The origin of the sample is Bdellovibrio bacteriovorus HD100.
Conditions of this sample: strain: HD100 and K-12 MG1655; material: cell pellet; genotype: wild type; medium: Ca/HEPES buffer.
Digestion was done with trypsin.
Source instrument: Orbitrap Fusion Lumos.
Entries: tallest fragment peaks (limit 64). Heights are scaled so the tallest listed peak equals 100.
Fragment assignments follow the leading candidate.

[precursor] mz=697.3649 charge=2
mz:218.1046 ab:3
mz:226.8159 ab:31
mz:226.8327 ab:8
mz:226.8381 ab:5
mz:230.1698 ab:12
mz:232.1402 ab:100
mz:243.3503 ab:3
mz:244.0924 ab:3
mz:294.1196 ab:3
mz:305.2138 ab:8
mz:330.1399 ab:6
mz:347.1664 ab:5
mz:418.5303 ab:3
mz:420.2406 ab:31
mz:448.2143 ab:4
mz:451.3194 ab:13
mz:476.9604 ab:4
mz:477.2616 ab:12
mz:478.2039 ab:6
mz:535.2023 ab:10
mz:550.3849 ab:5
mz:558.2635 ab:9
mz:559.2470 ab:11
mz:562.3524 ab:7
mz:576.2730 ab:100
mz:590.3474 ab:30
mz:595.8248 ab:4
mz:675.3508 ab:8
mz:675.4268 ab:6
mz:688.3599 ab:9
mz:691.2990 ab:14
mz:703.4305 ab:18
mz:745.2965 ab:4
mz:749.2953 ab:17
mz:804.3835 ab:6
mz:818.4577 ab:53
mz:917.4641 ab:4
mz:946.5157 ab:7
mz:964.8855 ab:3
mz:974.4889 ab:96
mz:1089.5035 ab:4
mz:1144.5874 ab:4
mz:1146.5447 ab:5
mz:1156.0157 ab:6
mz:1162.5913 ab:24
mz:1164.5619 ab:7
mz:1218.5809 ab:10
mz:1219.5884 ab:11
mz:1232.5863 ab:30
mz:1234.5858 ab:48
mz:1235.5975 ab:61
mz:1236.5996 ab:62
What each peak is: 232.1402: y2 | 347.1664: y3 | 448.2143: y4 | 576.2730: y5 | 691.2990: y6 | 804.3835: y7 | 917.4641: y8 | 974.4889: y9 | 420.2406: b1 | 477.2616: b2 | 590.3474: b3 | 703.4305: b4 | 818.4577: b5 | 946.5157: b6 | 1162.5913: b8 | 330.1399: y3-NH3 | 558.2635: y5-H2O | 559.2470: y5-NH3 | 1144.5874: b8-H2O | 562.3524: a3 | 688.3599: precursor-H2O 2+ | 244.0924: int. DQ | 305.2138: whole tag
Ranked matches: {"[TMTpro]-DGLIDQTDGR": 0.99}
Mods: a TMTpro tag on the N-terminus
Share of listed intensity explained: 59%
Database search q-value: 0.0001
Source protein: Transcriptional regulatory protein (Bd2590, Q6MK24)
Residues: 207-216
Precursor neutral mass: 1392.715 Da
Stretches of unproven order: G9-R10